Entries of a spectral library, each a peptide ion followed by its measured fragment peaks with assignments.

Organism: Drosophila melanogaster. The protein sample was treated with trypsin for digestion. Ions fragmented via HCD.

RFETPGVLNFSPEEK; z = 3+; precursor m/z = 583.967
- 101.07;5
- 102.06;5 Imm-E
- 103.05;4
- 104.05;4
- 110.07;12
- 120.08;64 Imm-F
- 129.10;41 y(1)-H2O+
- 130.09;5 y(1)-NH3+
- 136.08;8
- 141.10;4
- 143.12;4
- 147.11;10 y(1)+
- 155.08;5 int. PG
- 169.10;9
- 171.11;4 int. TP-CO
- 175.12;19
- 183.11;7
- 185.09;3 int. SP
- 185.17;33 int. VL-CO
- 187.11;10
- 199.11;3 int. TP
- 200.14;8 int. LN-CO
- 201.11;6
- 207.11;5 int. FS-CO
- 210.20;6
- 210.21;34
- 211.11;7
- 213.16;30 int. VL
- 215.10;11
- 226.12;11
- 226.16;5
- 227.10;9 int. PE
- 228.14;34 int. LN
- 229.10;7
- 233.17;4
- 234.12;6 int. NF-CO
- 235.11;5 int. FS
- 240.14;5
- 244.13;9
- 249.12;6 int. FE-CO
- 254.15;5 int. PGV
- 258.15;10 y(2)-H2O+
- 262.12;4 int. NF
- 276.16;17 y(2)+
- 277.12;7 int. FE
- 284.20;5
- 303.40;13
- 356.15;16 int. PEE
- 362.20;4
- 375.21;3 int. LNF
- 387.19;4 y(3)-H2O+
- 405.20;3 y(3)+
- 433.22;6 b(3)+
- 441.25;4
- 442.75;5
- 475.29;3
- 484.24;5 y(4)-H2O+
- 496.25;4
- 502.25;56 y(4)+
- 508.27;5
- 516.26;5 b(4)-H2O+
- 534.27;18 b(4)+
- 571.28;4 y(5)-H2O+
- 589.29;37 y(5)+
- 609.34;6
- 654.33;6
- 654.83;9
- 656.40;37
- 658.36;3
- 660.35;5 a(6)+
- 688.28;4
- 688.34;100 b(6)+
- 698.36;15
- 710.87;4
- 711.38;8
- 736.35;28 y(6)+
- 737.37;14
- 759.42;47 a(7)+
- 779.38;4
- 787.41;98 b(7)+
- 822.47;3
- 827.41;12
- 833.37;11 y(7)-NH3+
- 836.40;3
- 850.40;45 y(7)+
- 861.37;4
- 872.50;8 a(8)+
- 884.50;28
- 892.45;4
- 900.50;11 b(8)+
- 940.48;9
- 946.46;9 y(8)-NH3+
- 951.51;5
- 955.53;26
- 963.48;14 y(8)+
- 979.52;7
- 1014.54;10 b(9)+
- 1066.54;4
- 1094.54;7
- 1119.58;4 y(10)+
Est. probability: 99%

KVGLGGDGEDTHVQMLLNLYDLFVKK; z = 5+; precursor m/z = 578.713
- 100.96;5
- 102.06;5 Imm-E
- 104.05;6 Imm-M
- 106.68;3
- 120.08;11 Imm-F
- 127.05;4
- 129.10;29 y(1)-H2O+
- 136.08;19 Imm-Y
- 141.07;4
- 141.10;4
- 143.12;5
- 144.10;3
- 147.11;6 y(1)+
- 183.15;5
- 187.07;5
- 193.40;3
- 197.64;3
- 200.14;9
- 209.25;4
- 209.26;4
- 209.26;7
- 209.27;11
- 209.28;100
- 209.30;4
- 228.14;17 int. GLG
- 228.17;5 b(2)+
- 258.15;4
- 275.21;9 y(2)+
- 285.19;9 b(3)+
- 303.40;34
- 313.12;4
- 374.28;6 y(3)+
- 392.18;4 int. LYD
- 398.28;7 b(4)+
- 407.76;3
- 427.30;5 a(5)+
- 455.30;5 b(5)+
- 512.32;10 b(6)+
- 521.35;7 y(4)+
- 539.25;5 int. YDLF
- 627.35;6 b(7)+
- 634.43;10 y(5)+
- 681.97;4
- 712.31;5
- 730.39;4
- 749.46;21 y(6)+
- 752.81;5
- 825.39;7
- 912.52;31 y(7)+
- 936.43;5
- 1025.61;9 y(8)+
- 1139.64;12 y(9)+
- 1252.74;7 y(10)+
- 1591.38;5
- 2089.48;4
Est. probability: 99%

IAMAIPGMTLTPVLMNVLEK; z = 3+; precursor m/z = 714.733
- 101.07;4
- 104.05;20 Imm-M
- 115.84;3
- 120.08;8
- 129.10;8 y(1)-H2O+
- 130.09;5 y(1)-NH3+
- 147.11;12 y(1)+
- 155.08;16 int. PG
- 157.13;27 a(2)+
- 169.06;5
- 169.13;36 int. PV-CO
- 172.11;7
- 173.13;17
- 175.09;8 int. AM-CO
- 183.15;7 int. IP-CO
- 185.13;42 b(2)+
- 186.09;8
- 187.14;5 int. TL-CO
- 197.13;24 int. PV
- 201.12;5
- 203.09;19 int. AM
- 211.15;11 int. IP
- 215.14;6 int. TL
- 229.12;3
- 246.09;7 int. MN
- 258.15;9 y(2)-H2O+
- 259.09;5
- 271.15;12
- 274.12;24 int. AMA
- 276.16;11 y(2)+
- 286.12;15 int. PGM
- 298.18;5 int. TPV
- 298.21;9
- 303.39;8
- 303.41;11
- 310.16;7
- 310.21;17 int. PVL
- 316.17;31 b(3)+
- 327.20;4 int. NVL
- 345.16;6 int. MNV
- 351.20;3
- 359.18;7 int. LMN
- 359.21;19 a(4)+
- 369.16;33
- 369.25;13
- 387.17;15 int. PGMT
- 387.21;55 b(4)+
- 389.24;12 y(3)+
- 402.27;3
- 424.29;3
- 429.26;4
- 430.25;3
- 441.25;6 int. PVLM
- 453.18;3
- 454.25;4
- 455.27;7
- 458.24;9 int. VLMN
- 472.26;8
- 472.30;11 a(5)+
- 482.25;17
- 488.31;6 y(4)+
- 500.25;14 int. PGMTL
- 500.29;23 b(5)+
- 521.80;15 y(9)++
- 522.37;3
- 538.27;4
- 555.30;16 int. PVLMN
- 565.28;4
- 572.33;5 y(10)++
- 573.31;5
- 583.29;24
- 601.30;21 int. PGMTLT
- 602.35;16 y(5)+
- 637.34;5
- 654.37;18 b(7)+
- 672.32;4
- 673.74;4
- 683.45;6
- 733.39;31 y(6)+
- 750.43;4
- 767.45;5
- 770.48;4
- 773.37;5
- 785.41;6 b(8)+
- 812.95;8 y(15)-H2O++
- 822.45;4
- 846.48;49 y(7)+
- 853.53;4
- 868.43;8
- 886.45;11 b(9)+
- 896.49;5
- 898.55;4
- 910.55;7
- 945.55;15 y(8)+
- 1042.60;100 y(9)+
- 1057.62;5
- 1082.59;5
- 1143.65;22 y(10)+
- 1256.73;6 y(11)+
- 1357.78;4 y(12)+
Est. probability: 99%

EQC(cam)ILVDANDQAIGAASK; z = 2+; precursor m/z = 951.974
- 122.14;7
- 129.10;33 y(1)-H2O+
- 133.04;24 Imm-C(cam)
- 147.11;11 y(1)+
- 162.09;9
- 163.16;9
- 175.12;24
- 182.24;8
- 210.97;68
- 210.98;100
- 210.99;61
- 211.00;18
- 219.84;8
- 232.14;27
- 234.15;11 y(2)+
- 240.10;16 b(2)-H2O+
- 246.13;15
- 270.18;36
- 274.12;15
- 292.96;8
- 303.40;51
- 305.18;8 y(3)+
- 340.67;7
- 358.14;8 int. NDQ
- 363.18;36
- 387.21;15 int. C(cam)IL
- 400.13;54 b(3)-H2O+
- 418.14;25 b(3)+
- 422.21;19
- 433.24;42 y(5)+
- 440.22;19
- 478.21;15
- 485.22;12
- 513.22;37 b(4)-H2O+
- 546.25;9
- 546.33;14 y(6)+
- 589.24;12
- 626.30;18 b(5)-H2O+
- 662.35;11
- 725.36;10 b(6)-H2O+
- 734.42;13
- 743.38;10 b(6)+
- 815.59;8
- 848.14;9
- 860.33;10
- 860.44;10 y(9)+
- 915.53;10
- 944.38;13
- 974.50;9 y(10)+
- 1026.60;27
- 1045.53;25 y(11)+
- 1067.73;8
- 1160.56;69 y(12)+
- 1223.56;8
- 1259.63;43 y(13)+
- 1302.50;8
- 1372.71;30 y(14)+
- 1389.61;21
Est. probability: 99%

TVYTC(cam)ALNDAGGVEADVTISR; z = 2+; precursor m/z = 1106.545
- 125.51;3
- 129.10;3
- 133.99;3
- 136.08;8 Imm-Y
- 179.82;3
- 189.31;3
- 201.12;5 b(2)+
- 209.61;3
- 209.63;100
- 209.64;5
- 262.15;7 y(2)+
- 273.56;3
- 303.39;19
- 303.41;9
- 309.46;4
- 329.98;4
- 330.01;4
- 364.19;5 b(3)+
- 375.24;4 y(3)+
- 439.77;4
- 476.29;8 y(4)+
- 501.58;4
- 575.36;4 y(5)+
- 685.41;4
- 761.42;5 y(7)+
- 890.46;9 y(8)+
- 1046.55;5 y(10)+
- 1065.19;4
- 1103.57;17 y(11)+
- 1118.60;4
- 1174.61;12 y(12)+
- 1289.64;8 y(13)+
- 1290.63;4
- 1403.68;11 y(14)+
- 1462.64;4
- 1516.77;6 y(15)+
- 1587.80;7 y(16)+
- 1648.86;4
- 1910.76;4
Est. probability: 90%